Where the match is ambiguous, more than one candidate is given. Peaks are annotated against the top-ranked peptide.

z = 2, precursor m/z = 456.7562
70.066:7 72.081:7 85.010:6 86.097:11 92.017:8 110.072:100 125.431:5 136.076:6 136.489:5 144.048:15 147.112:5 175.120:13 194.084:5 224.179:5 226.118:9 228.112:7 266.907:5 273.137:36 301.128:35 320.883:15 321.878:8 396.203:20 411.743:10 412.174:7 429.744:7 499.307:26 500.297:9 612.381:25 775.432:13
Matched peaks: {"175.120": "y(1)+ +R", "499.307": "y(4)+ +PQV", "612.381": "y(5)+ +L", "775.432": "y(6)+ +Y", "301.128": "b(2)+ +HY", "396.203": "b(3)-H2O+", "273.137": "a(2)+", "226.118": "int. PQ", "70.066": "imm(P)", "72.081": "imm(V)", "86.097": "imm(L/I)", "110.072": "imm(H)", "136.076": "imm(Y)"}
Best candidate: HYLPQVR, 0.98
Monoisotopic mass: 911.4977 Da; Precursor error: +0.1 ppm; Intensity explained: 72%; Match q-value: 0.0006; From protein: Immunity protein (SP_1988, A0A0H2URR8); Residues: 466-472; Organism: Streptococcus pneumoniae; Observed mass: 911.498 Da; Stretches of unproven order: P4-V6

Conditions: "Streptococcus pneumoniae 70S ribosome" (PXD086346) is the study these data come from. Sampled organism(s): Streptococcus pneumoniae TIGR4. The sample was digested using trypsin. Acquired on Q Exactive HF.